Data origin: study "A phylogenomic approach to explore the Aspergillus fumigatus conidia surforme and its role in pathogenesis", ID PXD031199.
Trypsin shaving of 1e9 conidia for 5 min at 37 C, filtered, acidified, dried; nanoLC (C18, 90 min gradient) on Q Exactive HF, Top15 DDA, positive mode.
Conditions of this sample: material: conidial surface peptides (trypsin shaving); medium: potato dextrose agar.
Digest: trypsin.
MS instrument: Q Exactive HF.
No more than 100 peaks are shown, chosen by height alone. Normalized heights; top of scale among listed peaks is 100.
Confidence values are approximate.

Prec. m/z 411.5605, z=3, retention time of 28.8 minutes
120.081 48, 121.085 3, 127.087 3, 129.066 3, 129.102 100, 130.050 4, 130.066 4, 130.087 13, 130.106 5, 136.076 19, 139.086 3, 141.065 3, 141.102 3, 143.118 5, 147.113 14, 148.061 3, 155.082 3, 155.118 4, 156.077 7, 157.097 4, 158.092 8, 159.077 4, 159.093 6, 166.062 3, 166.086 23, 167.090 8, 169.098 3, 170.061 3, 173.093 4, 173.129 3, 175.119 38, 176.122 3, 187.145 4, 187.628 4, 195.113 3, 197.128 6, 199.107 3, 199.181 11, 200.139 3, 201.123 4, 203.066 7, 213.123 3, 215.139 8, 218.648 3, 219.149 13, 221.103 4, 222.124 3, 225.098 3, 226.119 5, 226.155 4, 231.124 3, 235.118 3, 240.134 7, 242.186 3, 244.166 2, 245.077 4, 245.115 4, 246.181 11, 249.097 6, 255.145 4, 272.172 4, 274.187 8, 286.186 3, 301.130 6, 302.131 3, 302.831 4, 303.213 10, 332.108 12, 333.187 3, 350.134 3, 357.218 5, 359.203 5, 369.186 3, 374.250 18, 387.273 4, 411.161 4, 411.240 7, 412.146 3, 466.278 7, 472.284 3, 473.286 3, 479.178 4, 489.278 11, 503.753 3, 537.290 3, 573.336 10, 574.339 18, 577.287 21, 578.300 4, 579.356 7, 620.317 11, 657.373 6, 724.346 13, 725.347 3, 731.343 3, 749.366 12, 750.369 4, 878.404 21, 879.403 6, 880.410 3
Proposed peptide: LLKEEMDAKR
Reliability: confident
PTMs: none | Molecular formula: C52H93N15O17S | Theoretical neutral mass: 1231.6595 Da | Explained intensity: 22% | Cleavages seen: 8 of 9 | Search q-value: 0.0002 | Order not fixed by the main ion series: none
Assignments:
mz,ion
175.12,y1
878.40,y7
374.25,y3
749.37,y6
199.18,a2
620.32,y5
489.28,y4
303.21,y2
158.09,y1-NH3
879.40,y7 iso1
357.22,y3-NH3
750.37,y6 iso1
187.63,y3²⁺
731.34,y6-H2O
880.41,y7 iso2
503.75,y8²⁺
176.12,y1 iso1
286.19,y2-NH3